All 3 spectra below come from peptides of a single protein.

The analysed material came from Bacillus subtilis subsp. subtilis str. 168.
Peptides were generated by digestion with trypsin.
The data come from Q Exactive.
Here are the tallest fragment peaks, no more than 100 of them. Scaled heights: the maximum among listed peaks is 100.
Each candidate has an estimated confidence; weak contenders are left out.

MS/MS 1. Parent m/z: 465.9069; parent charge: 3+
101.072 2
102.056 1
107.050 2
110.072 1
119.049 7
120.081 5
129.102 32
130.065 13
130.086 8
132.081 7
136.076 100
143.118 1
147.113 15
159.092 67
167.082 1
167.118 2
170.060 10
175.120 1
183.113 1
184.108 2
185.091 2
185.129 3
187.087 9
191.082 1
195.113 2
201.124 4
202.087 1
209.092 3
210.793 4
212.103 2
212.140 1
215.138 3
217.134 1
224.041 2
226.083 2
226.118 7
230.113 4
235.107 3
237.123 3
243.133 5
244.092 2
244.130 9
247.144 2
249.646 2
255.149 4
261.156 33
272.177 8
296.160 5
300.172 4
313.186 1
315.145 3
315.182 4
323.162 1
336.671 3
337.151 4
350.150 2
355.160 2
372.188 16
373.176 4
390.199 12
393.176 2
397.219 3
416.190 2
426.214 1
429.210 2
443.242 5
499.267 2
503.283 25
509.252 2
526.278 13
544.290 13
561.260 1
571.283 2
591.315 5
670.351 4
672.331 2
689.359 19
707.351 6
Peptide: KWQTYWLENK
P(correct): 0.99
Fragment annotation:
101.072: immonium Q
102.056: immonium E
129.102: y1-H2O+
130.086: y1-NH3+
136.076: immonium Y
147.113: y1+
159.092: immonium W
187.087: y3-NH3++
212.103: QT-H2O internal
215.138: LE-CO internal
226.083: EN-H2O internal
230.113: QT internal
243.133: LE internal
244.092: EN internal
244.130: y2-NH3+
261.156: y2+
272.177: WL-CO internal
300.172: WL internal
315.145: WQ internal
315.182: b2+
336.671: y5-NH3++
350.150: YW internal
372.188: y3-H2O+
373.176: y3-NH3+
390.199: y3+
393.176: QTY internal
416.190: WQT internal
426.214: b3-NH3+
443.242: b3+
503.283: y4+
526.278: b4-H2O+
544.290: b4+
672.331: y5-NH3+
689.359: y5+
707.351: b5+

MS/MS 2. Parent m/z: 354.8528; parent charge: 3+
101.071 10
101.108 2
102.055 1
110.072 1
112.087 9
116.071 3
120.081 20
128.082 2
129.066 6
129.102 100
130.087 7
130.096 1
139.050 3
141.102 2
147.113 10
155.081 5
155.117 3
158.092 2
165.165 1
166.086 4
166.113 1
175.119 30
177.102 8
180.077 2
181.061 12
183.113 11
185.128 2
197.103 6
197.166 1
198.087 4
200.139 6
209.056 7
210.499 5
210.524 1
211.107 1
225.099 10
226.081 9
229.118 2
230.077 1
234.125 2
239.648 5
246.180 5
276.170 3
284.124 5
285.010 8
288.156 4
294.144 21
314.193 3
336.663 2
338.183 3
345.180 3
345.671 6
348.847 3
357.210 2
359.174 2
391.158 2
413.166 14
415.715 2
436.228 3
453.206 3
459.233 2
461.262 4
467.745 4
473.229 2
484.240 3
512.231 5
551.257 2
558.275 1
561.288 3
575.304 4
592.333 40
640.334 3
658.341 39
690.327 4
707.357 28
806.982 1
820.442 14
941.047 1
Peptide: QNIDNFRR
P(correct): 0.99
Fragment annotation:
101.071: a1+
112.087: immonium R-NH3
120.081: immonium F
158.092: y1-NH3+
166.113: y2++
175.119: y1+
225.099: b2-H2O+
226.081: b2-NH3+
239.648: y3++
288.156: y4-NH3++
314.193: y2-NH3+
338.183: b3-H2O+
345.180: y5-H2O++
345.671: y5-NH3++
348.847: p-H2O+++
453.206: b4-H2O+
459.233: y7-NH3++
461.262: y3-NH3+
467.745: y7++
575.304: y4-NH3+
592.333: y4+
690.327: y5-NH3+
707.357: y5+
820.442: y6+

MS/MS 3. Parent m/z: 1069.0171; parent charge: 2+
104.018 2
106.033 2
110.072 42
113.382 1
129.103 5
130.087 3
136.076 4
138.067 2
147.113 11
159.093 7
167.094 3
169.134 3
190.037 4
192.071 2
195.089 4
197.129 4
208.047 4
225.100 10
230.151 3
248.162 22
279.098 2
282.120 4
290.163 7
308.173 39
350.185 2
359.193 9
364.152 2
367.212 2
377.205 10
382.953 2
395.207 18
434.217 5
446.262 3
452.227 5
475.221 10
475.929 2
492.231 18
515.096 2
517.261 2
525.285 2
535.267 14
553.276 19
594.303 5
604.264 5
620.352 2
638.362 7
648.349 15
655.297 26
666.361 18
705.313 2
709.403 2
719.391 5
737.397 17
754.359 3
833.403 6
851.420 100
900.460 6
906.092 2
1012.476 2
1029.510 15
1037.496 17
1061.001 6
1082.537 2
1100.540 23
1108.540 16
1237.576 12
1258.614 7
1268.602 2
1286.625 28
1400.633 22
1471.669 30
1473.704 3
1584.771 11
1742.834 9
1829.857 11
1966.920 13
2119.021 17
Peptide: LGHSGTIAYEAWPVYDETK
P(correct): 0.99
Fragment annotation:
110.072: immonium H
129.103: y1-H2O+
130.087: y1-NH3+
136.076: immonium Y
147.113: y1+
159.093: immonium W
167.094: GH-CO internal
169.134: PV-CO internal
195.089: GH internal
197.129: PV internal
225.100: HS internal
230.151: y2-H2O+
248.162: y2+
279.098: YD internal
282.120: GHS internal
290.163: b3-H2O+
308.173: b3+
359.193: y3-H2O+
364.152: AYE internal
367.212: a4+
377.205: y3+
395.207: b4+
434.217: b5-H2O+
452.227: b5+
475.221: PVYD internal
492.231: y4+
535.267: b6-H2O+
553.276: b6+
604.264: PVYDE internal
638.362: a7+
648.349: b7-H2O+
655.297: y5+
666.361: b7+
705.313: PVYDET internal
709.403: a8+
719.391: b8-H2O+
737.397: b8+
754.359: y6+
833.403: y7-H2O+
851.420: y7+
900.460: b9+
1012.476: y18++
1029.510: b10+
1037.496: y8+
1082.537: b11-H2O+
1100.540: b11+
1108.540: y9+
1237.576: y10+
1268.602: b12-H2O+
1286.625: b12+
1400.633: y11+
1471.669: y12+
1584.771: y13+
1742.834: y15+
1829.857: y16+
1966.920: y17+

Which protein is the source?
Leucine--tRNA ligase (leuS, P36430).

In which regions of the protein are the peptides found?
KWQTYWLENK (11-20), QNIDNFRR (102-109), LGHSGTIAYEAWPVYDETK (720-738).

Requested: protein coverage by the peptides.
Coverage = 37/804 residues = 5%.